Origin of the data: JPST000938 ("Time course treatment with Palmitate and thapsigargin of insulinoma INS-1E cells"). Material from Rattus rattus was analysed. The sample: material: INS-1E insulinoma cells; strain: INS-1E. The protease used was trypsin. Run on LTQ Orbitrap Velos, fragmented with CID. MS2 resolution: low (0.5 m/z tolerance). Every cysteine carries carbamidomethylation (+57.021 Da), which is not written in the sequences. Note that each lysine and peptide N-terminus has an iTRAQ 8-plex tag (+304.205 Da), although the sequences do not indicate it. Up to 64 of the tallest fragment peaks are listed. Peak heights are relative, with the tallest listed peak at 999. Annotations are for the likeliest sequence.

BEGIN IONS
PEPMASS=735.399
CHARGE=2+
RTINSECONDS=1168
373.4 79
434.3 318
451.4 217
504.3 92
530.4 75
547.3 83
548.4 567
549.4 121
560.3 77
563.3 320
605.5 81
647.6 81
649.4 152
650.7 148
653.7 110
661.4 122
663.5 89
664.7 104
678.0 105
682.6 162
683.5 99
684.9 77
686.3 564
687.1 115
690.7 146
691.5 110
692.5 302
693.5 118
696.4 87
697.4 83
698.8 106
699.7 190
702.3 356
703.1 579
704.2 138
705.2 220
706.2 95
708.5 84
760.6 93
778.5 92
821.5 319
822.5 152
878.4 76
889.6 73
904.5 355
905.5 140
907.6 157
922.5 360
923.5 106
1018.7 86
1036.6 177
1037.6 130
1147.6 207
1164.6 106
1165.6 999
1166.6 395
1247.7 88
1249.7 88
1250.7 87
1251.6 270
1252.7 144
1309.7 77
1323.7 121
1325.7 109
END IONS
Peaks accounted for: 434.3 (b1); 451.4 (y1); 530.4 (y2-H2O); 548.4 (y2); 549.4 (y2 iso1); 563.3 (b2); 649.4 (y3); 692.5 (b3); 693.5 (b3 iso1); 760.6 (y4-H2O); 778.5 (y4); 821.5 (b4); 822.5 (b4 iso1); 889.6 (y5-H2O); 904.5 (b5-H2O); 905.5 (b5-H2O iso1); 907.6 (y5); 922.5 (b5); 923.5 (b5 iso1); 1036.6 (y6); 1037.6 (y6 iso1)
Ranking:
- EEEETPK | secure, 99%
Formula: C49[13C]14H104N14[15N]2O23; Monoisotopic mass: 1468.7871 Da; Bond coverage: 6 of 6; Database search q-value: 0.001; Measured neutral mass: 1468.783 Da; Residues the ladder does not order: none